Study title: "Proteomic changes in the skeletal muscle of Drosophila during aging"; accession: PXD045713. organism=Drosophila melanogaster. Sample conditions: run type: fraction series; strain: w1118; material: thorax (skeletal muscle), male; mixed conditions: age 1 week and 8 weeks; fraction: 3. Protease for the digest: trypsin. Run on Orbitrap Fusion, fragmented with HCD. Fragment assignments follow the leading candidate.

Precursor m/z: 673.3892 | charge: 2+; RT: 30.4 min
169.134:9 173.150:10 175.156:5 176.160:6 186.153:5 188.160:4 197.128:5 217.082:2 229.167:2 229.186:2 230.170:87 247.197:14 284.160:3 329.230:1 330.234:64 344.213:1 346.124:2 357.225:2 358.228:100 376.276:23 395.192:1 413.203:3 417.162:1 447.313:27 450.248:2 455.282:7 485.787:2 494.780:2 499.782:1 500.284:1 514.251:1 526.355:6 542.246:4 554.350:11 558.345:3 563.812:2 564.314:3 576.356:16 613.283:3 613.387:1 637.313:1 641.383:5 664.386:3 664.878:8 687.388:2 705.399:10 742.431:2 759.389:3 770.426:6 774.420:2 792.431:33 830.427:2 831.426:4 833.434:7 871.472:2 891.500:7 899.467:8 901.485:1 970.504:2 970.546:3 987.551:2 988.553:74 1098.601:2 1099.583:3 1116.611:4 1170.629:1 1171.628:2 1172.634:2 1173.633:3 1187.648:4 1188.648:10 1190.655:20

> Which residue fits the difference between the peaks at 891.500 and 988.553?
Between the peaks lies a gap of 97.053, matching proline (P), for which the residue mass is 97.053.

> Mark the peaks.
376.276  y1 +K[+229.1629]
447.313  y2 +A
576.356  y3 +E
705.399  y4 +E
792.431  y5 +S
891.500  y6 +V
988.553  y7 +P
494.780  y7²⁺
358.228  b1 +[+229.1629]-Q
455.282  b2 +P
554.350  b3 +V
641.383  b4 +S
770.426  b5 +E
899.467  b6 +E
970.504  b7 +A
558.345  y3-H2O
687.388  y4-H2O
774.420  y5-H2O
970.546  y7-H2O
330.234  a1
526.355  a3
613.387  a4
742.431  a5
871.472  a6
664.386  parent-H2O²⁺
664.878  parent-NH3²⁺
169.134  internal PV-CO
197.128  internal PV
217.082  internal SE
284.160  internal PVS
346.124  internal SEE
413.203  internal PVSE
417.162  internal SEEA
542.246  internal PVSEE
613.283  internal PVSEEA
230.170  intact tag

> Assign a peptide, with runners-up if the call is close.
1) [+229.1629]-QPVSEEAK[+229.1629] (near certain, 99%)